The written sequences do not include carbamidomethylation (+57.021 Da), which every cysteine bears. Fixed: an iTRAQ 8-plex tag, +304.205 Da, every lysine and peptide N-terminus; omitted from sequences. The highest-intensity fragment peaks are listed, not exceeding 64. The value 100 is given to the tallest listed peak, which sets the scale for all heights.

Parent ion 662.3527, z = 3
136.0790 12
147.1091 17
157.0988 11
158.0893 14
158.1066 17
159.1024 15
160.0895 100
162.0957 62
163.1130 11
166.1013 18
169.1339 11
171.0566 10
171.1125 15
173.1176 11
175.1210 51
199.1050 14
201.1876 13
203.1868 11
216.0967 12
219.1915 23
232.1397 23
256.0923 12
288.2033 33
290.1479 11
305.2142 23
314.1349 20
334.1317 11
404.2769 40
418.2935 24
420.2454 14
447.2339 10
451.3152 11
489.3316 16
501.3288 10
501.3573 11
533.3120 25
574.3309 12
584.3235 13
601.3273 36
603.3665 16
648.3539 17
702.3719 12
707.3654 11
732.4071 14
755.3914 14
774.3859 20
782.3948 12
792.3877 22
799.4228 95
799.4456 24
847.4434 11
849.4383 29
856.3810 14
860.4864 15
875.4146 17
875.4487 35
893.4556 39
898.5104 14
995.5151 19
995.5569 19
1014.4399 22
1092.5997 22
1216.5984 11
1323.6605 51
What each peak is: 175.1210 y1 +R, 288.2033 y2 +I, 601.3273 y5 +PSE, 702.3719 y6 +T, 799.4228 y7 +P, 898.5104 y8 +V, 995.5569 y9 +P, 1092.5997 y10 +P, 404.2769 b1 +V, 648.3539 b3 +ED, 893.4556 b6 +SGT, 158.0893 y1-NH3, 782.3948 y7-NH3, 774.3859 b5-H2O, 875.4487 b6-H2O, 314.1349 int(PSE), 305.2142 tag ion
Proposed sequence: VEDSGTPPVPTPSEIR
ID confidence: confident
PTMs: only the fixed ones
Chemical formula: C79[13C]7H141N22[15N]O30
Calculated monoisotopic mass: 1984.0420 Da
Precursor mass error: -2.9 ppm
Share of listed intensity explained: 36%
Organism: Mus musculus
Measured neutral mass: 1984.036 Da

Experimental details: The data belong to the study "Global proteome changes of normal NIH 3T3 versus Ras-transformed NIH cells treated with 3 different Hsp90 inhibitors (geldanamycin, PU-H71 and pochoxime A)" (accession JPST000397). Organism: Mus musculus. Enzymatic digestion was performed using trypsin. Mass spectrometer: TripleTOF 5600.